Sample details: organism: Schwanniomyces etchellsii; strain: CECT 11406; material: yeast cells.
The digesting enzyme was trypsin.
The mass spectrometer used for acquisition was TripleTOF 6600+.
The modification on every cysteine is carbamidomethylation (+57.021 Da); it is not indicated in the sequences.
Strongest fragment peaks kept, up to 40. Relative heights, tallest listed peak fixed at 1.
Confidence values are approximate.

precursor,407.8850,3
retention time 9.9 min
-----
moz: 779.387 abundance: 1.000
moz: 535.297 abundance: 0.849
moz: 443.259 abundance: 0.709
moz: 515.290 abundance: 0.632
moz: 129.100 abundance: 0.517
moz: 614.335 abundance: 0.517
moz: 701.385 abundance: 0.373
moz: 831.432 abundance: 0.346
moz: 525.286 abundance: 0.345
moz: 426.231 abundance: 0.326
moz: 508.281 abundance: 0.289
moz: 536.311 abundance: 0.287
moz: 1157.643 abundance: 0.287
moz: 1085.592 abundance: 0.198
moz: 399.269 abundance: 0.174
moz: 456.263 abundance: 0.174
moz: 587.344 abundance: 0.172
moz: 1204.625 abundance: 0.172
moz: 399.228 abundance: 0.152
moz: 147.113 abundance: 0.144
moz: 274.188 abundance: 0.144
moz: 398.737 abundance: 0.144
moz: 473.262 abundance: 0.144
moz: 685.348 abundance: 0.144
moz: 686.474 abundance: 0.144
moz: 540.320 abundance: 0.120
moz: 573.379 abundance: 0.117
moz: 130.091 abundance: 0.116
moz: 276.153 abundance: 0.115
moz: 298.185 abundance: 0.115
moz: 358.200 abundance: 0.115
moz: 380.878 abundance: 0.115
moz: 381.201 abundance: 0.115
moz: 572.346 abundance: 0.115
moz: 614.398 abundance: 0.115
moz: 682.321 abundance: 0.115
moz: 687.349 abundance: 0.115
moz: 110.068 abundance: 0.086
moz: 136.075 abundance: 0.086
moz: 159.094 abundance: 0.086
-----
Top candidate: KSINPM(ox)GGFVR - probable, 90%
Monoisotopic mass: 1220.6336 Da; Matched intensity: 34%; Backbone bonds with an ion: 4 of 10
Fragment matches:
779.387 y7
535.297 y5
443.259 b4
426.231 b4-NH3
274.188 y2
540.320 b5
682.321 y6
687.349 b6